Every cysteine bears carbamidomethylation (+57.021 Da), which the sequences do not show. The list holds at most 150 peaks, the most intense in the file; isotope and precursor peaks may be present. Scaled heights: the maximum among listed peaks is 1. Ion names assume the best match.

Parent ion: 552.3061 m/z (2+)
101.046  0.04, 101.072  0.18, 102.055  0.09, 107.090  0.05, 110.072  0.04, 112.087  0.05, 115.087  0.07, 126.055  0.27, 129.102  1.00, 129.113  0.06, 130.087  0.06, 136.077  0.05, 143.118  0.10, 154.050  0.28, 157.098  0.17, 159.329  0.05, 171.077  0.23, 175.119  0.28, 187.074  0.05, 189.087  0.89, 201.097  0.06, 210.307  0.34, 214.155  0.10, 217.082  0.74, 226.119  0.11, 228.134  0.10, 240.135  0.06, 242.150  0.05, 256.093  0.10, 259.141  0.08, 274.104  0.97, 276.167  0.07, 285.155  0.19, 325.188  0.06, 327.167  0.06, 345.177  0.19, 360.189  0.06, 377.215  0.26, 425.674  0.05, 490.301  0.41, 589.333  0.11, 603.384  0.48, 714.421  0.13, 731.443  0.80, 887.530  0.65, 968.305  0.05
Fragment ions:
m/z 175.119: y1 +R
m/z 276.167: y2 +T
m/z 377.215: y3 +T
m/z 490.301: y4 +I
m/z 603.384: y5 +I
m/z 731.443: y6 +Q
m/z 887.530: y8 +GV
m/z 217.082: b2 +SE
m/z 274.104: b3 +G
m/z 259.141: y2-NH3
m/z 360.189: y3-NH3
m/z 714.421: y6-NH3
m/z 256.093: b3-H2O
m/z 189.087: a2
m/z 129.102: internal-GV-CO
m/z 157.098: internal-GV
m/z 187.074: internal-EG
m/z 214.155: internal-QI-CO
m/z 228.134: internal-VQ
m/z 242.150: internal-QI
m/z 285.155: internal-GVQ
m/z 101.072: immonium Q
m/z 102.055: immonium E
m/z 112.087: immonium R-NH3
m/z 129.113: immonium R
Peptide call: SEGVQIITTR
How sure: 0.99
Modifications: none
Molecular formula: C46H82N14O17
Theoretical neutral mass: 1102.5982 Da
Species: Cupriavidus necator
Measured neutral mass: 1102.598 Da
Order not shown by the fragments: S1-E2

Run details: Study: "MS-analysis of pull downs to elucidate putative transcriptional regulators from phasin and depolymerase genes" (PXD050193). Sample organism: Cupriavidus necator H16. Protease for the digest: trypsin. Analysis was carried out on Q Exactive HF. Fragments with a clear isotope pattern were recalculated as singly charged ions.